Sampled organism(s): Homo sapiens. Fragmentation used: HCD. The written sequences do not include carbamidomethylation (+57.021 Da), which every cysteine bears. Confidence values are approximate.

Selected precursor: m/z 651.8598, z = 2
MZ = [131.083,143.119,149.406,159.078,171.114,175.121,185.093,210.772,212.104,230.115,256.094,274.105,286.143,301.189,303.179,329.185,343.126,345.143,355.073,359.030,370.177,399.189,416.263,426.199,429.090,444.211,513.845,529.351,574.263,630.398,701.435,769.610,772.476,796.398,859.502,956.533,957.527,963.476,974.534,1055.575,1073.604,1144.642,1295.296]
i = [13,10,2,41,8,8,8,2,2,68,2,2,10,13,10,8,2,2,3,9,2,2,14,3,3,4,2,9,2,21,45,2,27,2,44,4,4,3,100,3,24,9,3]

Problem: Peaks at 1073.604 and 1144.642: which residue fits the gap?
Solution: Gap of 71.038 observed, consistent with residue mass 71.037 for alanine (A).

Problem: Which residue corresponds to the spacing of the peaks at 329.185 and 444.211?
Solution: The peaks are 115.026 apart, matching aspartate (D) with residue mass 115.027.

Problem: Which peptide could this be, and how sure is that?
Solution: SAAVDSAATIIQR
Confidence: high, 99%

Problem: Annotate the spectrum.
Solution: y1 at 175.121, y2 at 303.179, y3 at 416.263, y4 at 529.351, y5 at 630.398, y6 at 701.435, y7 at 772.476, y8 at 859.502, y9 at 974.534, y10 at 1073.604, y11 at 1144.642, b2 at 159.078, b3 at 230.115, b4 at 329.185, b5 at 444.211, b3-H2O at 212.104, b5-H2O at 426.199, a2 at 131.083, a4 at 301.189, int(AV-CO) at 143.119, int(AV) at 171.114, int(DSA-H2O) at 256.094, int(DSA) at 274.105, int(AVD) at 286.143, int(DSAA) at 345.143

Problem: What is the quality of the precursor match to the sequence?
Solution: Calculation gives m/z 651.8542, hence an error of +8.5 ppm.

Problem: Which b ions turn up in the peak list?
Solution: b2, b3, b4 and b5.

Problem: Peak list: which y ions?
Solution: y1, y2, y3, y4, y5, y6, y7, y8, y9, y10 and y11.

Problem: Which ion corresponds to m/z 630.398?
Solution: Peak m/z 630.398 -> y5: the last 5 residues (TIIQR), charge 1+.